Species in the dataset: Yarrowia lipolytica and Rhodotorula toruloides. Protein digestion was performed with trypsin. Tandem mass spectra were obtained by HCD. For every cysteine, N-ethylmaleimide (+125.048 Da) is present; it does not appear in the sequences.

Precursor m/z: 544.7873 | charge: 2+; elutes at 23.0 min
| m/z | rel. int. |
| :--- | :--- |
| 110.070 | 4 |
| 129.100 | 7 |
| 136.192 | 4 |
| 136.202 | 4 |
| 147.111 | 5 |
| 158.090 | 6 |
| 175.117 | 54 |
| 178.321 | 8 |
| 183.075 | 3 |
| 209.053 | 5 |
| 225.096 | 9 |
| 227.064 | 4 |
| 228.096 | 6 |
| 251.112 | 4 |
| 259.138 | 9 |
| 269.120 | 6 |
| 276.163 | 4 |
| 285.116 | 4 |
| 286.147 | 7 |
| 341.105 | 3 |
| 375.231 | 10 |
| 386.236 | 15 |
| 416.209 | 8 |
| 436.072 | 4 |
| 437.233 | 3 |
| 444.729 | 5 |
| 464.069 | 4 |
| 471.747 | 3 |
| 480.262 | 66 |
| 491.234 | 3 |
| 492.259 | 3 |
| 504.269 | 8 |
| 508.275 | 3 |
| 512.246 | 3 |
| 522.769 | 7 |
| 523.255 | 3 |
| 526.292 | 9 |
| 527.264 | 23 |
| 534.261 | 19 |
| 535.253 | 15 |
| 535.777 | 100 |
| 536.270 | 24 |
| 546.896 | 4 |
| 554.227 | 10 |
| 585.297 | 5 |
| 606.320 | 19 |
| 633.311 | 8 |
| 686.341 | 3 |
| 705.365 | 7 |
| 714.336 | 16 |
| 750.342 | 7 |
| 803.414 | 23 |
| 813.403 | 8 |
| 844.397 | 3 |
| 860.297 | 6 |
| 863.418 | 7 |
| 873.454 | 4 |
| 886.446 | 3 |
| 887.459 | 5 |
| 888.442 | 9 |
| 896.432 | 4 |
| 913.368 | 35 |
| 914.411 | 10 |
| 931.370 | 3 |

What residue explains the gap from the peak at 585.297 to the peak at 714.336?
Subtraction gives 129.039, which matches the residue mass of glutamate (E) (129.043).

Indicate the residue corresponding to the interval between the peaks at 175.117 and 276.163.
Gap: 101.046 | Match: threonine (T) | Residue mass: 101.048

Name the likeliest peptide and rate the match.
ERGLEEVTR
Confidence in the match: 0.99
Also possible: none close

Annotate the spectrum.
{"y1": 175.117, "y2": 276.163, "y3": 375.231, "y4": 504.269, "y5": 633.311, "y7": 803.414, "y8²⁺": 480.262, "b2": 286.147, "b5": 585.297, "b6": 714.336, "b7": 813.403, "y1-NH3": 158.090, "y2-NH3": 259.138, "y8-NH3²⁺": 471.747, "b2-NH3": 269.120, "b8-H2O": 896.432, "a6": 686.341, "p-H2O²⁺": 535.777, "p-NH3²⁺": 536.270}

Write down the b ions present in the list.
b2, b5, b6 and b7.